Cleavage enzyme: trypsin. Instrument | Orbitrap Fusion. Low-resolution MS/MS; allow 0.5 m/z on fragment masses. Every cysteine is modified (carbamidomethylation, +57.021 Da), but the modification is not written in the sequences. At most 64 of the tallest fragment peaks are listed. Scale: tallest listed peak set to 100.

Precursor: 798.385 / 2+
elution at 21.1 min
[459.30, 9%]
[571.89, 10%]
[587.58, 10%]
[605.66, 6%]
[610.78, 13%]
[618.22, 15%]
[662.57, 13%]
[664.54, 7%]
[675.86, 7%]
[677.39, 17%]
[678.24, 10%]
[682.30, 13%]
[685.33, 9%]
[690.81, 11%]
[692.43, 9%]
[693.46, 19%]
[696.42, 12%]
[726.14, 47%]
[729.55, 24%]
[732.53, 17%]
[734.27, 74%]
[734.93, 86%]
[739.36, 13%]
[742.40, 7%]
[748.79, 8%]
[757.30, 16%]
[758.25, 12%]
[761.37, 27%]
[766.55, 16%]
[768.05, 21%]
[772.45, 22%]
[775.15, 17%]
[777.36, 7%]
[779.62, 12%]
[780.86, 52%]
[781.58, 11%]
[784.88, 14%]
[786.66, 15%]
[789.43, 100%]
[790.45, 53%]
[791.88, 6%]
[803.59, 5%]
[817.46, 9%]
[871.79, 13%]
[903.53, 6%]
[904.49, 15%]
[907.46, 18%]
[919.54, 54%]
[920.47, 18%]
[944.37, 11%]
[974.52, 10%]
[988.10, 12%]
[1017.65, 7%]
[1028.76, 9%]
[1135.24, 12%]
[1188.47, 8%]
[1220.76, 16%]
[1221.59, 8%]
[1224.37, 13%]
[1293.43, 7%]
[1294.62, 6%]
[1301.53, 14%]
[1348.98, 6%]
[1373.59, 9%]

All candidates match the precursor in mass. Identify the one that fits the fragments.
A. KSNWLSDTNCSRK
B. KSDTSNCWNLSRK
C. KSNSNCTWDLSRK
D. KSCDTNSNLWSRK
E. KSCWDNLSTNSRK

Which one? E, KSCWDNLSTNSRK.

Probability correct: 99%
Assignments:
789.43 precursor-H2O++
734.27 y12++
919.54 y8
920.47 y8 M+1
677.39 b5
1220.76 y10
904.49 b7
974.52 b8-NH3
692.43 y6
1221.59 y10 M+1
1188.47 b10-H2O
1017.65 y9-NH3
1293.43 b11
1294.62 b11 M+1
605.66 y5